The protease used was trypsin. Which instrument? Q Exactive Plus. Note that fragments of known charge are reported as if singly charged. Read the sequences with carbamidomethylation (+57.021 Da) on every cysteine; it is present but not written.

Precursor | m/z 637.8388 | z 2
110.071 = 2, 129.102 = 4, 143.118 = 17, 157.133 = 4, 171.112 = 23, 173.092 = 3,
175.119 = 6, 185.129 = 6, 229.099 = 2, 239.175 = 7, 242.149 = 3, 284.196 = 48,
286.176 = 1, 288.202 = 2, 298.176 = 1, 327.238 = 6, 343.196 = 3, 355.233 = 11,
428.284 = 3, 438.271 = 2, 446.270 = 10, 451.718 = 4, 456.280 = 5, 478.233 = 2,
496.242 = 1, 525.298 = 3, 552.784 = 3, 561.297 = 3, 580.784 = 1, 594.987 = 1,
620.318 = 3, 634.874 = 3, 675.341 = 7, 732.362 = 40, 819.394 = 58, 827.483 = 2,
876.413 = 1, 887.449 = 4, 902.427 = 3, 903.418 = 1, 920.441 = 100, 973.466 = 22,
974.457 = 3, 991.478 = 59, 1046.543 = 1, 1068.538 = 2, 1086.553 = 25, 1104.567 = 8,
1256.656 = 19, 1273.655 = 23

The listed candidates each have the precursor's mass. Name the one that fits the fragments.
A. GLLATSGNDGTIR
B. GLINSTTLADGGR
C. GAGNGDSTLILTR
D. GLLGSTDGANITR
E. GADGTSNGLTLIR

Best fit: A
Matched b and y ion counts: 16 for A, 7 for B, 1 for C, 7 for D and 2 for E.

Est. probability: 99%
What each peak is: 143.118 (a2) | 157.133 (int. LA-CO) | 171.112 (b2) | 173.092 (int. AT) | 175.119 (y1) | 185.129 (int. LA) | 284.196 (b3) | 286.176 (int. LAT) | 288.202 (y2) | 327.238 (a4) | 355.233 (b4) | 428.284 (a5) | 438.271 (b5-H2O) | 446.270 (y4) | 451.718 (y9-H2O²⁺) | 456.280 (b5) | 496.242 (y10²⁺) | 525.298 (b6-H2O) | 552.784 (y11²⁺) | 561.297 (y5) | 675.341 (y6) | 732.362 (y7) | 819.394 (y8) | 902.427 (y9-H2O) | 903.418 (y9-NH3) | 920.441 (y9) | 973.466 (y10-H2O) | 974.457 (y10-NH3) | 991.478 (y10) | 1086.553 (y11-H2O) | 1104.567 (y11)